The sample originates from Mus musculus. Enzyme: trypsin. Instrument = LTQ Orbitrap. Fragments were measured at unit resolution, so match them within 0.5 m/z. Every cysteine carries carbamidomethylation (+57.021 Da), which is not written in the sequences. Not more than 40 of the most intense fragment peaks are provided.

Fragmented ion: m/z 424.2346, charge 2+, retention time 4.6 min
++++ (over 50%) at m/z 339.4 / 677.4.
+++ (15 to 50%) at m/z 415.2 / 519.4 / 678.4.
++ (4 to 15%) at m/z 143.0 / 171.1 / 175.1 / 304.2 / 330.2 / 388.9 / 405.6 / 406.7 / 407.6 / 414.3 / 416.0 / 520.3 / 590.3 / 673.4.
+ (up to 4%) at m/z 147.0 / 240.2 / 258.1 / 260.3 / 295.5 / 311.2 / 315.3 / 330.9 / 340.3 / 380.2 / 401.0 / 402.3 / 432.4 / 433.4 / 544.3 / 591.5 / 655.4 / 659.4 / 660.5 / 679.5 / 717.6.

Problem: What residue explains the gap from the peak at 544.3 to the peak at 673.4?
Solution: gap=129.1; residue=glutamate (E); residue mass=129.0

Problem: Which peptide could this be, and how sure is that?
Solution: AVSASKER - 99%

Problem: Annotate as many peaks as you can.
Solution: a2 (143.0); b2 (171.1); y1 (175.1); b3-H2O (240.2); b3 (258.1); y4++ (260.3); y2 (304.2); b4-H2O (311.2); y6++ (339.4); y7++ (388.9); y3-H2O (414.3); p-H2O++ (415.2); y3 (432.4); y3 isotope (433.4); y4 (519.4); y4 isotope (520.3); b6 (544.3); y5 (590.3); y5 isotope (591.5); b7-H2O (655.4); y6-H2O (659.4); y6-H2O isotope (660.5); b7 (673.4); y6 (677.4); y6 isotope (678.4)

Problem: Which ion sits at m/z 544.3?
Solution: Peak at m/z 544.3, assigned b6: the first 6 residues (AVSASK), charge 1+.

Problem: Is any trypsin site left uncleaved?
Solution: The peptide has 1, after K6.